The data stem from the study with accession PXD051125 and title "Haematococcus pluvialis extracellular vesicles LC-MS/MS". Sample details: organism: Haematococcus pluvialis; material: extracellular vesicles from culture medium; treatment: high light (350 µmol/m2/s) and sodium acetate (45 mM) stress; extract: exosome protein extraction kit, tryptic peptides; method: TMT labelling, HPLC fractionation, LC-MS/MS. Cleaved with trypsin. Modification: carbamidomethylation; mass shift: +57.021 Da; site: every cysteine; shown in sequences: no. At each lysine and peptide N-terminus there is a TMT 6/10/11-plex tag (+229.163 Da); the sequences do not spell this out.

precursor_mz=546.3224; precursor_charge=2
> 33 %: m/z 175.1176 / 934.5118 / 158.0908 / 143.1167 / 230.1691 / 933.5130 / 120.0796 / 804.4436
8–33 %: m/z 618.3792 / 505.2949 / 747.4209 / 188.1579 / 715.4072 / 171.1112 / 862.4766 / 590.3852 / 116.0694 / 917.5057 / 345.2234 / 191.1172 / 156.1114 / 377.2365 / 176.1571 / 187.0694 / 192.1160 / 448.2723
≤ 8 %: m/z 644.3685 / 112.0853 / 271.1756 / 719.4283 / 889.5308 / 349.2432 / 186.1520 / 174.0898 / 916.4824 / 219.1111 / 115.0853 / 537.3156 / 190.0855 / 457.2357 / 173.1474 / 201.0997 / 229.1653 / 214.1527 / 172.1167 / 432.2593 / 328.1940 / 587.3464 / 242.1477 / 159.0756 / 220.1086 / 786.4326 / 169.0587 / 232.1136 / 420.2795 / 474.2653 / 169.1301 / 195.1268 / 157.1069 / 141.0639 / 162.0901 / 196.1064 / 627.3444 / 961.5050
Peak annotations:
ion	m/z
y1 +R	175.1176
y3 +GL	345.2234
y4 +E	474.2653
y5 +I	587.3464
y6 +G	644.3685
y7 +A	715.4072
b1 +F	377.2365
b2 +A	448.2723
b3 +G	505.2949
b4 +I	618.3792
b5 +E	747.4209
b6 +G	804.4436
y1-H2O	157.1069
y1-NH3	158.0908
y2-NH3	271.1756
y3-NH3	328.1940
y4-NH3	457.2357
y6-NH3	627.3444
b6-H2O	786.4326
a1	349.2432
a2	420.2795
a4	590.3852
a5	719.4283
prec-H2O^2	537.3156
internal GI-CO	143.1167
internal EG-CO	159.0756
internal EG-H2O	169.0587
internal GI	171.1112
internal EG	187.0694
internal AGI	242.1477
imm(R-NH3)	112.0853
imm(F)	120.0796
cleaved tag	230.1691
internal GI isotope	172.1167
Putative peptide: FAGIEGLR
Assignment confidence: 99%
Elemental formula: C47[13C]4H83N12[15N]O13 | Backbone bonds with an ion: 7 of 7 | Protein match: Aldedh domain-containing protein (HaLaN_01517, A0A699YIJ4) | Residues: 125-132 | Observed mass: 1090.630 Da